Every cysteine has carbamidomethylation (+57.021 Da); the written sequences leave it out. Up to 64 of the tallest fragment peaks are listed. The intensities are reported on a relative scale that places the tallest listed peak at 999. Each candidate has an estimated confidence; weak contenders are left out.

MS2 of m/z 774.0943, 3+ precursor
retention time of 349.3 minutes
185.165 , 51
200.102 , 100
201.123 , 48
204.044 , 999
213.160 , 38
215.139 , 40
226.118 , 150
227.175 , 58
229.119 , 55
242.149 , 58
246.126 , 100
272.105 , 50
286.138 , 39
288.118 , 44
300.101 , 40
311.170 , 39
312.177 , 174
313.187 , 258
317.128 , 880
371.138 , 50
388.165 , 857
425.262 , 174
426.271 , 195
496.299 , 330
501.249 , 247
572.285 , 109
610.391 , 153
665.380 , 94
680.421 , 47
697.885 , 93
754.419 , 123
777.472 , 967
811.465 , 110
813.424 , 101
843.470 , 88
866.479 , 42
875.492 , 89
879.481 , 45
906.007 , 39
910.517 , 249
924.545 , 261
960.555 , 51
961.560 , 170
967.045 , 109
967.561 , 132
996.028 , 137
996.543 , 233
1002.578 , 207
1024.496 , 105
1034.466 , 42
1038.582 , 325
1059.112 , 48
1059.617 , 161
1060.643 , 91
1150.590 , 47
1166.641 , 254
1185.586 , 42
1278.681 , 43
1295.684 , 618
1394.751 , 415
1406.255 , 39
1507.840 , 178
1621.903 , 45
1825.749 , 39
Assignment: (carb)-CIALAQLLVEQNFPAIAIHR
Assignment confidence: 99%
PTMs: carbamylation on the N-terminus
Chemical formula: C104H170N30O28S
Calculated monoisotopic mass: 2319.2522 Da
Precursor error: +3.8 ppm
Backbone bonds with an ion: 16 of 19
From protein: Spliceosome RNA helicase DDX39B (DDX39B, Q13838)
Residues: 300-319
Organism: Homo sapiens
Precursor neutral mass: 2319.261 Da
Ion assignments: y(2)+ 312.177 | y(3)+ 425.262 | y(4)+ 496.299 | y(6)+ 680.421 | y(7)+ 777.472 | y(8)+ 924.545 | y(9)+ 1038.582 | y(10)+ 1166.641 | y(11)+ 1295.684 | y(12)+ 1394.751 | y(12)++ 697.885 | y(13)+ 1507.840 | y(13)++ 754.419 | y(16)++ 910.517 | y(17)++ 967.045 | y(18)++ 1002.578 | y(19)++ 1059.112 | b(1)+ 204.044 | b(2)+ 317.128 | b(3)+ 388.165 | b(4)+ 501.249 | b(5)+ 572.285 | b(7)+ 813.424 | y(15)-NH3++ 866.479 | int. LV-CO 185.165 | int. AQ 200.102 | int. VE-CO 201.123 | int. LV 213.160 | int. LL 227.175 | int. VE 229.119 | int. QL 242.149 | int. LAQ 313.187 | int. LAQL 426.271

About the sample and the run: The sample derives from Homo sapiens. Sample details: material: cell lysate tryptic digest; method: 1D RP UHPLC-MS/MS, 360 min gradient. Digestion protease: trypsin. Dissociation method: HCD.